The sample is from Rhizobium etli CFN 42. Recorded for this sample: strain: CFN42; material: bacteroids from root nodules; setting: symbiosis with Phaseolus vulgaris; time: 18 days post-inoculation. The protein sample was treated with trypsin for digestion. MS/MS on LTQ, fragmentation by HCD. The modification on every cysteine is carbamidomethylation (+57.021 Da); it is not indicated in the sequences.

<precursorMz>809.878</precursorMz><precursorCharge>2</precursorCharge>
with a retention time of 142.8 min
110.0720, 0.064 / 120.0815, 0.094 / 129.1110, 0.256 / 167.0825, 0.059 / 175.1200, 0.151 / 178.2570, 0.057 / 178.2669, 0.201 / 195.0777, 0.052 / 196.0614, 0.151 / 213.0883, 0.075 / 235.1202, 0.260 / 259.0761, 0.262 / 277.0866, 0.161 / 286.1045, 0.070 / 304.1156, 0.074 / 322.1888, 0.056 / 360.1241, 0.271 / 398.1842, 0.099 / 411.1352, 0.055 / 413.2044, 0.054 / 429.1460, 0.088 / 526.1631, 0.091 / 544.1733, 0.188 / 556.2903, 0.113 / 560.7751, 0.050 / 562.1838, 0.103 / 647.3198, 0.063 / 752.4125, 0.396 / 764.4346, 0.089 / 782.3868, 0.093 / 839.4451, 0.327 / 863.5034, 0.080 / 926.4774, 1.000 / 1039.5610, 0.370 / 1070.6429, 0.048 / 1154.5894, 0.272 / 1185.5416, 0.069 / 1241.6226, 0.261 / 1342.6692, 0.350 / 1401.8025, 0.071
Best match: EM[+15.9949]TSDISSPVSFFR
P(correct): 99%
Elemental formula: C70H107N17O25S
Calculated monoisotopic mass: 1617.7345 Da
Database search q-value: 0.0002
Protein match: Probable water channel protein (RHE_PD00339, Q8KKR9)
Location: 232-245
Neutral mass: 1617.741 Da
Stretches of unproven order: E1-M2, P9-V10, S11-F12
Fragment matches:
imm(F)	120.0815
y1	175.1200
b2-CH4SO	213.0883
b2-H2O	259.0761
b2	277.0866
TSD-H2O internal	286.1045
TSD internal	304.1156
y2	322.1888
b3-H2O	360.1241
y4	556.2903
b5-H2O	562.1838
y6	752.4125
y7	839.4451
y8	926.4774
y9	1039.5610
y10	1154.5894
y11	1241.6226
y12	1342.6692